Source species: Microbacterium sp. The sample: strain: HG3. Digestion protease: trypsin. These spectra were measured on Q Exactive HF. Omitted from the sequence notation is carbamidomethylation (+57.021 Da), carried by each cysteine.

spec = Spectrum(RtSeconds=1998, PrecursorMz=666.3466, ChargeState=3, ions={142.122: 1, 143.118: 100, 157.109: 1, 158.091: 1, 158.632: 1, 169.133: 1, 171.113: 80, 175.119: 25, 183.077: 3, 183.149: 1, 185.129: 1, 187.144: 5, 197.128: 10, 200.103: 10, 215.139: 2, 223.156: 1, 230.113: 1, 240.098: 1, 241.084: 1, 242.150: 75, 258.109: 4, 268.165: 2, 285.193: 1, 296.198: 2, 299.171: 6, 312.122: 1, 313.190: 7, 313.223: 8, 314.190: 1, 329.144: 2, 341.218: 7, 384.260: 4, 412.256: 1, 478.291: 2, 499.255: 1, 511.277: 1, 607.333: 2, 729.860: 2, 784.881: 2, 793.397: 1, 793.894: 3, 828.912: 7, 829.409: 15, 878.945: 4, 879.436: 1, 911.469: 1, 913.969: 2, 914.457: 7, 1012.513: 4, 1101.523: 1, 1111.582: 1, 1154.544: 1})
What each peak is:
175.119: y(1) +R
478.291: y(3) +FR
607.333: y(4) +E
793.397: y(13)(2+)
828.912: y(14)(2+) +A
913.969: y(16)(2+) +AV
171.113: b(2) +GI
242.150: b(3) +A
341.218: b(4) +V
412.256: b(5) +A
157.109: y(1)-18
158.091: y(1)-17
314.190: y(2)-17
1101.523: y(9)-17
784.881: y(13)-17(2+)
143.118: a(2)
313.223: a(4)
384.260: a(5)
185.129: int. IA
200.103: int. AQ
230.113: int. QE-28
240.098: int. QE-18
258.109: int. QE
268.165: int. PLG
299.171: int. VAQ
329.144: int. AQE
Top candidate: GIAVAQEPLGHTSEEFRR [0.90]
Modified residues: none
Explained intensity: 81%
Bonds covered: 7 of 17
Order not shown by the fragments: G1-I2, Q6-E14, F16-R17
Likely co-fragmented peptide: ITNDANEQVTASLEHAQR (3+, m/z 666.33): b(2) 215.139, y(4) 511.277, y(8) 911.469, y(9) 1012.513, y(10) 1111.582